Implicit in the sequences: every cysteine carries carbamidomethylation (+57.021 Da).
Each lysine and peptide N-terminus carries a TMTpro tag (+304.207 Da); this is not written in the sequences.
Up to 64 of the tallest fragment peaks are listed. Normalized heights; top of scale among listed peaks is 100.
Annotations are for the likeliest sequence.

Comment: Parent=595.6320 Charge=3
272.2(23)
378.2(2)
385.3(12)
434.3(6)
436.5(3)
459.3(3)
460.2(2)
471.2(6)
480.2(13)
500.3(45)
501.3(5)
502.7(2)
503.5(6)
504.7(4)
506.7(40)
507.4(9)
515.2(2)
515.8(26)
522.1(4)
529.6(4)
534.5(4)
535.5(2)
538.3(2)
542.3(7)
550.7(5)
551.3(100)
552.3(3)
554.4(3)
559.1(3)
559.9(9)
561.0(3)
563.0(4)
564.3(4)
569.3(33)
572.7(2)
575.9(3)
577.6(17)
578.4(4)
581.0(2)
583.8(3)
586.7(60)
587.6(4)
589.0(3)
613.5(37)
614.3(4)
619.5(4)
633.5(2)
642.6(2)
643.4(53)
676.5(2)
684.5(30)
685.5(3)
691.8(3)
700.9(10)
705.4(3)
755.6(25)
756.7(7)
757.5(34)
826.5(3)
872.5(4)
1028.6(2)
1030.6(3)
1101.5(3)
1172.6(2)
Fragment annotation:
* 272.2 = y2
* 378.2 = y7²⁺
* 385.3 = y3
* 434.3 = b1
* 480.2 = b5²⁺
* 500.3 = y4
* 501.3 = y4 isotope
* 506.7 = b6-H2O²⁺
* 515.8 = b6²⁺
* 551.3 = b7²⁺
* 569.3 = a2
* 577.6 = b8-H2O²⁺
* 586.7 = b8²⁺
* 613.5 = y5
* 614.3 = y5 isotope
* 643.4 = b9²⁺
* 676.5 = y12²⁺
* 684.5 = y6
* 685.5 = y6 isotope
* 700.9 = b10²⁺
* 755.6 = y7
* 756.7 = y7 isotope
* 757.5 = b11²⁺ or b3
* 826.5 = y8
* 872.5 = b4
* 1028.6 = y10
* 1030.6 = b6
* 1101.5 = b7
* 1172.6 = b8
Possible peptides:
1. EYCDSAAALDLPR: very strong, 99%
Mods: only the fixed ones; Molecular formula: C70[13C]7H122N18[15N]2O26S; Calculated monoisotopic mass: 1783.8735 Da; Precursor mass error: +0.4 ppm; Explained intensity: 82%; Neutral mass: 1783.874 Da

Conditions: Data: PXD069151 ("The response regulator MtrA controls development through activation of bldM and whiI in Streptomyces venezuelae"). Species sampled: Streptomyces venezuelae. The digestion used trypsin. Run on Orbitrap Eclipse, fragmented with CID. Fragment tolerance: 0.5 m/z.